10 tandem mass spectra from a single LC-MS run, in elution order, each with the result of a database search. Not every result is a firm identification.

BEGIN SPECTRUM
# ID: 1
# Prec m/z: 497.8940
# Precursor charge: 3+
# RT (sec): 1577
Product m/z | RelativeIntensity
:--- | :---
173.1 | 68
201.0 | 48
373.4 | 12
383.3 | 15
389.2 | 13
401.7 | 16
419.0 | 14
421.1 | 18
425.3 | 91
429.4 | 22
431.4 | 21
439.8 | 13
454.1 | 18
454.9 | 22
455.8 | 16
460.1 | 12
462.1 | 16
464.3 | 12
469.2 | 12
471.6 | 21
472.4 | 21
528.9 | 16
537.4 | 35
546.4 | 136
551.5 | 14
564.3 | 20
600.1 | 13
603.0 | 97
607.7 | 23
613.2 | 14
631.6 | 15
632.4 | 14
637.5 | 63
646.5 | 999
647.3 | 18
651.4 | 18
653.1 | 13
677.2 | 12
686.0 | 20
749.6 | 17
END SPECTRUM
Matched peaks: {"564.3": "y5", "603.0": "y10^2", "646.5": "y11^2 +S", "431.4": "y11^3", "201.0": "b2 +SL", "537.4": "y9-H2O^2", "637.5": "y11-H2O^2", "425.3": "y11-H2O^3", "173.1": "a2", "546.4": "y9^2 or y5-H2O"}
Match: SLSLEC[Carbamidomethyl]THC[Carbamidomethyl]TAGR
Confidence: 80%
Other candidates: none of these (20%)

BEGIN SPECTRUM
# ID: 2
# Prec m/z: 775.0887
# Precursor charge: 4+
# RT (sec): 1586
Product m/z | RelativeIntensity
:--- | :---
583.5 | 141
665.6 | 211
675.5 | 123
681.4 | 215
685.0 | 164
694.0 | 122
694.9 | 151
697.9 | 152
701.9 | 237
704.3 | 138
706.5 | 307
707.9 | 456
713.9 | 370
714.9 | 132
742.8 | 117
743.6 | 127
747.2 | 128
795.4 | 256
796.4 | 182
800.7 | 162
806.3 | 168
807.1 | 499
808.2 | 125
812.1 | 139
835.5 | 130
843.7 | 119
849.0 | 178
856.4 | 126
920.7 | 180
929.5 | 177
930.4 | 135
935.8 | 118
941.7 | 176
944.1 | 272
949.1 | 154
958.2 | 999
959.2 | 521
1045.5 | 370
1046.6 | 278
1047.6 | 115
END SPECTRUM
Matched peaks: {"681.4": "y5", "743.6": "y13^2", "856.4": "y15^2 +PE", "694.0": "b12^2", "807.1": "b14^2 +PE", "835.5": "b15^2 +G", "929.5": "b17^2 +ST", "958.2": "b18^2 +G", "713.9": "y20^3 or b20^3", "941.7": "y17^2 or y25^3"}
Match: C[Carbamidomethyl]DNC[Carbamidomethyl]RRPGAELGPEGSTGHSYN[Deamidated]QYSQR
Confidence: 70%
Other candidates: C[Carbamidomethyl]DNC[Carbamidomethyl]RRPGAELGPEGSTGHSYNQYSQ[Deamidated]R (5%); C[Carbamidomethyl]DNC[Carbamidomethyl]RRPGAELGPEGSTGHSYNQ[Deamidated]YSQR (5%); C[Carbamidomethyl]DNC[Carbamidomethyl]RRPGAELGPEGSTGHSYNQYSQR selected as M+1 (5%)

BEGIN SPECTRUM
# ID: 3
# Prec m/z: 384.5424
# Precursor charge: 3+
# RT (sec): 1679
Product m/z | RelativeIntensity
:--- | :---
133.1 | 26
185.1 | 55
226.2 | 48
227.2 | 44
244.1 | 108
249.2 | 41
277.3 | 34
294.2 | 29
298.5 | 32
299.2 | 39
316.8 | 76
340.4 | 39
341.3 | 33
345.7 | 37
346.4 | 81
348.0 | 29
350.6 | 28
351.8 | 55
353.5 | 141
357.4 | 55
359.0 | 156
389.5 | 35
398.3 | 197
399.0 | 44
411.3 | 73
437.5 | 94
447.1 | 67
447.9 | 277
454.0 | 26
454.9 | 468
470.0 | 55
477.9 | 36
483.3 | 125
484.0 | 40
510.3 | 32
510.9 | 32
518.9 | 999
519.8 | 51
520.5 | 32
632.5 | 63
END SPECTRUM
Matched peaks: {"632.5": "y5", "316.8": "y5^2", "398.3": "y6^2 +Y", "454.9": "y7^2 +I", "518.9": "y8^2 +Q", "346.4": "y8^3", "244.1": "b2 +DQ"}
Match: DQIYPM[Oxidation]KLK
Confidence: 75%
Other candidates: none of these (25%)

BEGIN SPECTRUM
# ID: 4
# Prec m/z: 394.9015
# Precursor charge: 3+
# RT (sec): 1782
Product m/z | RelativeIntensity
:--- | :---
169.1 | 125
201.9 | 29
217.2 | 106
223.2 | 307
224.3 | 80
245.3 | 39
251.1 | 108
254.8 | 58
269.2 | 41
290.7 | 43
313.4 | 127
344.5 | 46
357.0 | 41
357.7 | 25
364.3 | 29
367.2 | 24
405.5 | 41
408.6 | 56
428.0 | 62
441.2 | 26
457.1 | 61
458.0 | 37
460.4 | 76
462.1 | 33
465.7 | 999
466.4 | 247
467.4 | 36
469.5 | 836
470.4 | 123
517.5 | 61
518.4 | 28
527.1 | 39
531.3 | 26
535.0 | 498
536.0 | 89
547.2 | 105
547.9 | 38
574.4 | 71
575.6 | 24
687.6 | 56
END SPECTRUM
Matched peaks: {"517.5": "y4", "574.4": "y5 +G", "687.6": "y6 +L", "344.5": "y6^2", "469.5": "y8^2 +HL", "535.0": "y9^2 +M", "245.3": "b2 +IM", "364.3": "b3-H2O", "217.2": "a2"}
Match: IMHLLGDRVK selected as M+1
Confidence: 99%
Elemental formula: C52H92N16O13S
Intensity explained: 36%
Bonds covered: 5 of 9

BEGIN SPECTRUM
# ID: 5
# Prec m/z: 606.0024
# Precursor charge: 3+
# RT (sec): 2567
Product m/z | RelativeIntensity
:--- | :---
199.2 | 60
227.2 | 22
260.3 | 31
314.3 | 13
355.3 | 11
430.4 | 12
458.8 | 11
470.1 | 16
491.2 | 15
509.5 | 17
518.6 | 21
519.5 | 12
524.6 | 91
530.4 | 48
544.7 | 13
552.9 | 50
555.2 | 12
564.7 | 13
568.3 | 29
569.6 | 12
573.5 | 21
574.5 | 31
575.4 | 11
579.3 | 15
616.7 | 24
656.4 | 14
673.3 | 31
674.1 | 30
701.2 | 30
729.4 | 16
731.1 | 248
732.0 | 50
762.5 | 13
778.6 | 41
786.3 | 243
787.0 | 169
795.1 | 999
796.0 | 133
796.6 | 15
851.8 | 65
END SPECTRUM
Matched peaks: {"260.3": "y2 +LK", "552.9": "y10^2", "616.7": "y11^2 +Q", "673.3": "y12^2 +L", "731.1": "y13^2 +D", "795.1": "y14^2 +Q", "851.8": "y15^2 +I", "568.3": "y15^3", "227.2": "b2 +LI", "778.6": "b14^2", "524.6": "y14-H2O^3", "199.2": "a2", "786.3": "y14-H2O^2 or y14-NH3^2"}
Match: LIQDLQSTGIQKDDLK selected as M+1
Confidence: 99%
Elemental formula: C78H135N21O28
Intensity explained: 71%
Bonds covered: 7 of 15

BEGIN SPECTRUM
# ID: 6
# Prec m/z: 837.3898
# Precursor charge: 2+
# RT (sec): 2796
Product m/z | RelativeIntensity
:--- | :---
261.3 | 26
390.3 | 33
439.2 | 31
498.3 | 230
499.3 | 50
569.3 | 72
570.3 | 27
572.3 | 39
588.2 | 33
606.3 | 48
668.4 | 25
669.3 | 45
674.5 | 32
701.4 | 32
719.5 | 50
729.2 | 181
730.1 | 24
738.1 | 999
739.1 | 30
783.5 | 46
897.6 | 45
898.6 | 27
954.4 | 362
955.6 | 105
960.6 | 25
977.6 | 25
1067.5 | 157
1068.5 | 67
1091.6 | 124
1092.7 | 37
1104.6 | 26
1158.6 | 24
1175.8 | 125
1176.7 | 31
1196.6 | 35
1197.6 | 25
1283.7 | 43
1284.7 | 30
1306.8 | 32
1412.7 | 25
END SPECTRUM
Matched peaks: {"439.2": "y3 +YEK", "669.3": "y5 +TE", "783.5": "y6 +N", "897.6": "y7 +N", "954.4": "y8 +G", "1067.5": "y9 +I", "1196.6": "y10 +E", "1283.7": "y11 +S", "1412.7": "y12 +E", "261.3": "b2 +FL", "390.3": "b3 +E", "606.3": "b5 +SE", "719.5": "b6 +I", "588.2": "b5-H2O", "701.4": "b6-H2O", "898.6": "y7 iso1", "955.6": "y8 iso1", "1068.5": "y9 iso1", "1197.6": "y10 iso1", "1284.7": "y11 iso1"}
Match: FLESEIGNNTEYEK selected as M+1
Confidence: 99%
Elemental formula: C73H109N17O28
Intensity explained: 37%
Bonds covered: 9 of 13

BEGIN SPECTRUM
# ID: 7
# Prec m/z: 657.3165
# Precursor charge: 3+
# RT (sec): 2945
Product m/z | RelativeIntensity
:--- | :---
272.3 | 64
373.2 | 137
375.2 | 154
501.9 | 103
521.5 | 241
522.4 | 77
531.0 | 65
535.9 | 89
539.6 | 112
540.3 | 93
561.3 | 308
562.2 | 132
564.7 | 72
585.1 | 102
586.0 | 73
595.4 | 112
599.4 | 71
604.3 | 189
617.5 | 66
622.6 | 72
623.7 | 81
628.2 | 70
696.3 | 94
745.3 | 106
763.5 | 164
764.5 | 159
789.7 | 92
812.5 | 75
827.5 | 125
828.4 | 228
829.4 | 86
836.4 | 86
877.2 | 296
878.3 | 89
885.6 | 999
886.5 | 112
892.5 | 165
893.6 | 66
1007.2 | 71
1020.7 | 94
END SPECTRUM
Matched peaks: {"375.2": "y3 +SLR", "561.3": "y4 +W", "763.5": "y5 +W[Oxidation]", "892.5": "y6 +E", "1020.7": "y7 +Q", "885.6": "y13^2", "836.4": "b7", "604.3": "b10^2 +NQE", "745.3": "y5-H2O", "501.9": "y7-H2O^2", "595.4": "b10-H2O^2", "696.3": "b11-H2O^2", "562.2": "y4 iso1", "893.6": "y6 iso1"}
Match: SITKENYNQEW[Oxidation]WSLR
Confidence: 85%
Other candidates: none of these (15%)
Elemental formula: C88H128N24O28
Precursor error: -2.7 ppm
Intensity explained: 50%
Bonds covered: 7 of 14

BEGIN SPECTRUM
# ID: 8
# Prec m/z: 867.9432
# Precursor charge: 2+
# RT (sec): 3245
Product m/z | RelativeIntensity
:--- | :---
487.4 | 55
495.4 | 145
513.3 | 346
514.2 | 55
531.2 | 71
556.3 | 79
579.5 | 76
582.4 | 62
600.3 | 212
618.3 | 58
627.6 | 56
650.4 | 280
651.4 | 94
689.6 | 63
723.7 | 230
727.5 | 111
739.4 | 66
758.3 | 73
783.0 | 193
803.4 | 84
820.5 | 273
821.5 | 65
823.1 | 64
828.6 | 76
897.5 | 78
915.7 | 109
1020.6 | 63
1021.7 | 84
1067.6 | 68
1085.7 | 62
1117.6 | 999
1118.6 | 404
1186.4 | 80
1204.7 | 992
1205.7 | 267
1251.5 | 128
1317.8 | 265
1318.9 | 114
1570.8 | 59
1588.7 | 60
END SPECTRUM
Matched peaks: {"579.5": "y4", "650.4": "y5 +A", "820.5": "y7 +GI", "1020.6": "y9 +AE", "1117.6": "y10 +P", "1204.7": "y11 +S", "1317.8": "y12 +I", "723.7": "y13^2 +K", "531.2": "b4", "618.3": "b5 +S", "1085.7": "b10", "1588.7": "b14", "513.3": "b4-H2O", "600.3": "b5-H2O", "897.5": "b8-H2O", "1067.6": "b10-H2O", "1570.8": "b14-H2O", "803.4": "y14^2 or y7-NH3", "651.4": "y5 iso1", "821.5": "y7 iso1", "1118.6": "y10 iso1", "1205.7": "y11 iso1", "1318.9": "y12 iso1"}
Match: EC[Carbamidomethyl]KISPAEGIALW[Dioxidation]TK
Confidence: 85%
Other candidates: none of these (15%)
Elemental formula: C76H123N19O25S
Precursor error: +3.5 ppm
Intensity explained: 78%
Bonds covered: 9 of 14

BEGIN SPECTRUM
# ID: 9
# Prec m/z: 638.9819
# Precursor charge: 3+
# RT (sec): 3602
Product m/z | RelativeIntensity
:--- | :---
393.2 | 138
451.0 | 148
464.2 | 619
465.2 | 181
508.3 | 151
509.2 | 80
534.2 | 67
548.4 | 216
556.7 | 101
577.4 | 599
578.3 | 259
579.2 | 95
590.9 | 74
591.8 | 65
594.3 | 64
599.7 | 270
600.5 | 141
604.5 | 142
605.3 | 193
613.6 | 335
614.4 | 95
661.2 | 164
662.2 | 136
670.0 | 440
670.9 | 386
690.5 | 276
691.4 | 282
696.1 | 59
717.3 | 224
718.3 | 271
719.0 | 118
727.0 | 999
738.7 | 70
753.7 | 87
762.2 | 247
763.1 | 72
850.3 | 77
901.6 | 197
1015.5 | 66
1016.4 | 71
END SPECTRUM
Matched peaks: {"393.2": "y2 +W[Dioxidation]R", "464.2": "y3 +A", "577.4": "y4 +L", "690.5": "y5 +L", "717.3": "b6", "901.6": "b8 +PS", "1015.5": "b9 +N", "556.7": "b10^2 +P", "613.6": "b11^2 +L", "670.0": "b12^2 +L", "762.2": "b14^2 +LA", "590.9": "y10-H2O^2", "604.5": "b11-H2O^2", "451.0": "y7^2 or b8^2", "508.3": "b9^2 or y8^2", "465.2": "y3 iso1", "578.3": "y4 iso1"}
Match: HQGYC[Carbamidomethyl]APSNPLLLAW[Dioxidation]R
Confidence: 90%
Elemental formula: C85H127N25O24S
Precursor error: +1.7 ppm
Intensity explained: 51%
Bonds covered: 8 of 15

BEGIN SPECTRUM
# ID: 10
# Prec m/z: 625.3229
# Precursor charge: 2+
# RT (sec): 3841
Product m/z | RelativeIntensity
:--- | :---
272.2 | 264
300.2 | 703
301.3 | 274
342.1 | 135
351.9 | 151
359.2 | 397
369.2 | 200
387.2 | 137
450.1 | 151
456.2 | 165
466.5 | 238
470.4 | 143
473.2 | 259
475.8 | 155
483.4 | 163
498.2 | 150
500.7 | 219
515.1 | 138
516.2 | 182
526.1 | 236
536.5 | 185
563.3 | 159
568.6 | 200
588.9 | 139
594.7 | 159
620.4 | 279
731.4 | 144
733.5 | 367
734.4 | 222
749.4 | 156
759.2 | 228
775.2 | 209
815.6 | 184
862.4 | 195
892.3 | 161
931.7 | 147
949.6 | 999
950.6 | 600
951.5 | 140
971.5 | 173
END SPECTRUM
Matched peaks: {"473.2": "y4", "620.4": "y5 +F", "733.5": "y6 +I", "862.4": "y7 +E", "949.6": "y8 +S", "300.2": "b2 +LW", "387.2": "b3 +S", "516.2": "b4 +E", "342.1": "y3-NH3", "456.2": "y4-NH3", "369.2": "b3-H2O", "498.2": "b4-H2O", "272.2": "y2 or a2", "359.2": "y3 or a3", "734.4": "y6 iso1", "950.6": "y8 iso1"}
Match: LWSEIFNSPR selected as M+1
Confidence: 99%
Elemental formula: C58H85N15O16
Intensity explained: 55%
Bonds covered: 5 of 9

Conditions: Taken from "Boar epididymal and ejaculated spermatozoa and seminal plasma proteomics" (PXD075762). The sample derives from Sus scrofa domesticus. Sample conditions: strain: Pietrain; material: ejaculated spermatozoa; health: mature fertile; fraction: gel band 3; extract: SDS extraction, SDS-PAGE in-gel tryptic digest. For digestion, trypsin was used. Which instrument and fragmentation? LTQ Orbitrap Velos and CID. Fragments were measured at unit resolution, so match them within 0.5 m/z.